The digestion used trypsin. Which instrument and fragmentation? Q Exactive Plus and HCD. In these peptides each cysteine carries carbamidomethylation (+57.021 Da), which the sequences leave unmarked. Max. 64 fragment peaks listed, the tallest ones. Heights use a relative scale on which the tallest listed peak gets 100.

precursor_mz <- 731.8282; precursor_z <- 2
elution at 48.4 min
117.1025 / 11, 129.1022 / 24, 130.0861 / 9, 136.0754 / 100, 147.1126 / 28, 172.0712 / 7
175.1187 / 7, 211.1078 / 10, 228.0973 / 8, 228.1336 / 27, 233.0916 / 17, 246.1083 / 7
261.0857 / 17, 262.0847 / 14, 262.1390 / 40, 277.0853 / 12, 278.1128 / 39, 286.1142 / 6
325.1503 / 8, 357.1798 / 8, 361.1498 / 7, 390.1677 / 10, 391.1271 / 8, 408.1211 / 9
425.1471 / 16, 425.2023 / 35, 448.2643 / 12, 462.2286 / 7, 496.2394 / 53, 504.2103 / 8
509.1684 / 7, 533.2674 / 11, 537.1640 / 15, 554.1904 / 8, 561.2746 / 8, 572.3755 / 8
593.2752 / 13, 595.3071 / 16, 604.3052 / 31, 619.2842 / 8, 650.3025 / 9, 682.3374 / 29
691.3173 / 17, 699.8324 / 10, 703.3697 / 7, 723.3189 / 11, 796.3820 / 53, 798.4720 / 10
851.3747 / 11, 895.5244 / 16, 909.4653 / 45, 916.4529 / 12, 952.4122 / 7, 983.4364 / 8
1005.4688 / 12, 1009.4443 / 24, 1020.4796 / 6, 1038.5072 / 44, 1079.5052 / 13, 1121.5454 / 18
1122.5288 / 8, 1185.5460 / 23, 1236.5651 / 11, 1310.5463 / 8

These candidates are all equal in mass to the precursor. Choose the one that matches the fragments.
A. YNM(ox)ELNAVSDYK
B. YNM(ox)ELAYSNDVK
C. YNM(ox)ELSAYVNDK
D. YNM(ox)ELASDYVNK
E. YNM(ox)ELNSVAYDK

Final answer: E, YNM(ox)ELNSVAYDK. Count the b and y ions that match: 12 for A, 10 for B, 11 for C, 10 for D and 15 for E.

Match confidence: confident
Interpreted peaks: 129.1022 (y1-H2O); 130.0861 (y1-NH3); 136.0754 (immonium Y); 147.1126 (y1); 228.1336 (int(LN)); 261.0857 (b2-NH3); 262.0847 (int(NM(ox))); 262.1390 (y2); 277.0853 (int(M(ox)E)); 278.1128 (b2); 361.1498 (b3-CH4SO); 390.1677 (int(M(ox)EL)); 391.1271 (int(NM(ox)E)); 408.1211 (b3-NH3); 425.1471 (b3); 425.2023 (y3); 496.2394 (y4); 504.2103 (int(NM(ox)EL)); 537.1640 (b4-NH3); 554.1904 (b4); 561.2746 (y10-CH4SO^2); 593.2752 (y10^2); 595.3071 (y5); 650.3025 (y11^2); 682.3374 (y6); 699.8324 (precursor-CH4SO^2); 723.3189 (precursor-NH3^2); 796.3820 (y7); 909.4653 (y8); 1038.5072 (y9); 1121.5454 (y10-CH4SO); 1185.5460 (y10)